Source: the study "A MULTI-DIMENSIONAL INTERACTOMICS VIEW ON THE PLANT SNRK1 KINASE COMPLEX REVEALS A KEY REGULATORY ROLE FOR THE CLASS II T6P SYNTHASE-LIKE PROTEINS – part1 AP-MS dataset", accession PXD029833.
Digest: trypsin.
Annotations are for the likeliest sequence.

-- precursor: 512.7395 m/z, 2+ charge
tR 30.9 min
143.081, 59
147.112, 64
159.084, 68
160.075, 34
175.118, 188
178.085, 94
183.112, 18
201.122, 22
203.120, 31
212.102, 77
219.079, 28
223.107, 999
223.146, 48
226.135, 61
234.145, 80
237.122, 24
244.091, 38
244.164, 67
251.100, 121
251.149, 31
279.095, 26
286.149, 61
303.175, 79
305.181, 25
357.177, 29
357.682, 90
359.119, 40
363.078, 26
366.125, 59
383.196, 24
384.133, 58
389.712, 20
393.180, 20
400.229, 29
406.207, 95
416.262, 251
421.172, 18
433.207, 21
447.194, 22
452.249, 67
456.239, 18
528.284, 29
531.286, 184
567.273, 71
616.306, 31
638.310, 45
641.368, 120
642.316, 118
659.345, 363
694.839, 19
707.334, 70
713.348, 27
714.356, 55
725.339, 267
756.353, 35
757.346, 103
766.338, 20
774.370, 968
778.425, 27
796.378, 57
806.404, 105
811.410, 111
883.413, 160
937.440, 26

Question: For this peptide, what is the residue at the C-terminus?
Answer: R (arginine).

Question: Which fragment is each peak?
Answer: 175.118 y1 +R, 303.175 y2 +Q, 416.262 y3 +L, 531.286 y4 +D, 659.345 y5 +Q, 774.370 y6 +D, 937.440 y7 +Y, 251.100 b2 +SY, 366.125 b3 +D, 286.149 y2-NH3, 642.316 y5-NH3, 756.353 y6-H2O, 757.346 y6-NH3, 223.107 a2, 244.091 internal-DQ, 279.095 internal-YD, 357.177 internal-QDL, 359.119 internal-DQD

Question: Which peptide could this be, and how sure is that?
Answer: SYDQDLQR - firm, 99%

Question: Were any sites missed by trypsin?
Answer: The peptide contains none.

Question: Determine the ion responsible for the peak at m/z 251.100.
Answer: The annotation at m/z 251.100 is b2, which stands for the first 2 residues (SY), charge 1+.

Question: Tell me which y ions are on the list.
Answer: y1, y2, y3, y4, y5, y6 and y7.